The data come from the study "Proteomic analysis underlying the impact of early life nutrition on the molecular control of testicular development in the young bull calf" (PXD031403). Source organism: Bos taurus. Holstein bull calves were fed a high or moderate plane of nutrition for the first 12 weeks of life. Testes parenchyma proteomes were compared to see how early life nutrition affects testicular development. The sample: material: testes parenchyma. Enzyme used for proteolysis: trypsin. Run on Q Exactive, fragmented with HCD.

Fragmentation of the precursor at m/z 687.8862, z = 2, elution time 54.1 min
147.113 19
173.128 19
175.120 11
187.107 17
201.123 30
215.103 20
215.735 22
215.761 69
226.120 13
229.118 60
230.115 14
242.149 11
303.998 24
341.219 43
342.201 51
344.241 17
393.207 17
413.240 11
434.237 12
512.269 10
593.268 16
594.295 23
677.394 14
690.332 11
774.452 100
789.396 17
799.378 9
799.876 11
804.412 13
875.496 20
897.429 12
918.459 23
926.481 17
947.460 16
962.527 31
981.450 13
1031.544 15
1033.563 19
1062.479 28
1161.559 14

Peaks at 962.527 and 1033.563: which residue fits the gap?
The step is 71.036; alanine (A) has residue mass 71.037 and matches it.

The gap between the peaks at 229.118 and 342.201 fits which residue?
Observed 113.083, residue mass 113.084, matched to leucine or isoleucine (L/I).

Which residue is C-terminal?
K = lysine.

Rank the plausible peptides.
#1 DLLASTPPPAAPPK - 99%

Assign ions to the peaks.
774.45 (y8), 229.12 (b2), 342.20 (b3), 341.22 (y3), 962.53 (y10), 201.12 (a2), 875.50 (y9), 147.11 (y1), 1033.56 (y11), 677.39 (y7), 434.24 (int PPPAA), 413.24 (b4)

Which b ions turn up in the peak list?
b2, b3 and b4.